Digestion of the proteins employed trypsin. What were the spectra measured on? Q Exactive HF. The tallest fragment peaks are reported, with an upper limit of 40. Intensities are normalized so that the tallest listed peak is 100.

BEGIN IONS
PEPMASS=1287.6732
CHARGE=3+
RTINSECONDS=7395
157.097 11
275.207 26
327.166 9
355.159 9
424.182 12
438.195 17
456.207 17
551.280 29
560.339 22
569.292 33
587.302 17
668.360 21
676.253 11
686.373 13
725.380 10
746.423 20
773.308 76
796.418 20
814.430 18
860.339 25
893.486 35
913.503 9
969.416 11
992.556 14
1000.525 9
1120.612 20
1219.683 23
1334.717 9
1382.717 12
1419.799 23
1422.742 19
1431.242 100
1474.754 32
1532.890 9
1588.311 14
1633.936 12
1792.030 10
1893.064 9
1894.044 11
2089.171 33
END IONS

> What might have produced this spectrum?
EGSVTLVGAVSPPGGDFSDPVTSATLSIVQVFWGLDKK (confidence 99%)

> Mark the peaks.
[(275.207, "y2"), (560.339, "y5"), (746.423, "y6"), (893.486, "y7"), (992.556, "y8"), (1120.612, "y9"), (1219.683, "y10"), (1419.799, "y12"), (1532.890, "y13"), (1633.936, "y14"), (1893.064, "y17"), (2089.171, "y19"), (1382.717, "y26++"), (1431.242, "y27++"), (1474.754, "y28++"), (1588.311, "y31++"), (587.302, "b6"), (686.373, "b7"), (814.430, "b9"), (913.503, "b10"), (1000.525, "b11"), (1422.742, "y27-NH3++"), (355.159, "b4-H2O"), (456.207, "b5-H2O"), (569.292, "b6-H2O"), (668.360, "b7-H2O"), (725.380, "b8-H2O"), (796.418, "b9-H2O"), (157.097, "internal VG"), (424.182, "internal PPGGD")]

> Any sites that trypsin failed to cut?
1 skipped, after K37.